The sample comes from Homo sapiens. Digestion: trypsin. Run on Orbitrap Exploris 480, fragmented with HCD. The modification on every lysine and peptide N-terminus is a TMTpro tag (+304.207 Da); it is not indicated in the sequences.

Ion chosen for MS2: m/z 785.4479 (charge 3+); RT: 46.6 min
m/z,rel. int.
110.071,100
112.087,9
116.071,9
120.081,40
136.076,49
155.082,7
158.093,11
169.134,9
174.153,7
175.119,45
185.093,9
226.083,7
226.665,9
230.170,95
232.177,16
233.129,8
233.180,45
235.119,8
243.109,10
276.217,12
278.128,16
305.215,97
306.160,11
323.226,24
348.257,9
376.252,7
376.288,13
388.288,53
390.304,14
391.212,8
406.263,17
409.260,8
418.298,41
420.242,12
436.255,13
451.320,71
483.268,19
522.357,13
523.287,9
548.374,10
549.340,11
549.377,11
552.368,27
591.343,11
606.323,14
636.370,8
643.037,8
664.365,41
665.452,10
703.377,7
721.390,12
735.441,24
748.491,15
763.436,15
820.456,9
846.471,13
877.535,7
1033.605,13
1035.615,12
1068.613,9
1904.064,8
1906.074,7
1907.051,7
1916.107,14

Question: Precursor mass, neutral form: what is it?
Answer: 2353.322 Da, obtained as 3 × (m/z − 1.00728).

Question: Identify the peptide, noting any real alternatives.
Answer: LMDVM(ox)AKEM(ox)LTK (99%)

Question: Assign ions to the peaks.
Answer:
ion	m/z
y1	451.320
y2	552.368
y3	665.452
b1	418.298
b2	549.340
b3	664.365
b4	763.436
y4-CH4SO	748.491
y5-CH4SO	877.535
b5-CH4SO	846.471
a1	390.304
a3	636.370
a4	735.441
intact tag	305.215